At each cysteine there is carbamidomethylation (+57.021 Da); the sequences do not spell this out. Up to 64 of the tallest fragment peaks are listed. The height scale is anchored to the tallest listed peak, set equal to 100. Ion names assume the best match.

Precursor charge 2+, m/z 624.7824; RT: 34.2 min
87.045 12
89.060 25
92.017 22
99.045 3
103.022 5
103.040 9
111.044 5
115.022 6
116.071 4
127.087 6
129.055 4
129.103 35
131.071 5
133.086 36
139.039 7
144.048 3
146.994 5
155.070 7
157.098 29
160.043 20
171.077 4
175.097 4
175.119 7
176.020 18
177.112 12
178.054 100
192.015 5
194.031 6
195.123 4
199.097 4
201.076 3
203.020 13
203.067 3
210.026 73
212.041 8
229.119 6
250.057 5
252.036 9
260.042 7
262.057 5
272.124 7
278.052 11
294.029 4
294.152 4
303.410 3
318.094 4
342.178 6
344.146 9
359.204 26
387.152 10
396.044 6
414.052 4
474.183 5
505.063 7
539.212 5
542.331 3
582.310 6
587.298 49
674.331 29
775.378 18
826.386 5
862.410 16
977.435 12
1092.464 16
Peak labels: 175.119 y1, 359.204 y3, 587.298 y5, 294.152 y5 2+, 674.331 y6, 775.378 y7, 862.410 y8, 977.435 y9, 1092.464 y10, 157.098 b1, 272.124 b2, 387.152 b3, 474.183 b4, 342.178 y3-NH3, 129.103 a1, 318.094 internal DDS
Peptide: [+43.0058]-LDDSTSPMPSR
Confidence in the match: 90%
Alternative assignments: n/a
PTMs: carbamylation on the N-terminus | Chemical formula: C49H81N15O21S | Matched intensity: 34% | Cleavages seen: 8 of 10 | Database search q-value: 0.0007 | Organism: Candidatus Nitrospira | Neutral mass: 1247.550 Da

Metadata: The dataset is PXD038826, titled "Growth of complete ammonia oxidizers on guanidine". The sample analysed here came from Candidatus Nitrospira inopinata. The sample was digested using trypsin. Instrument: Q Exactive HF, HCD.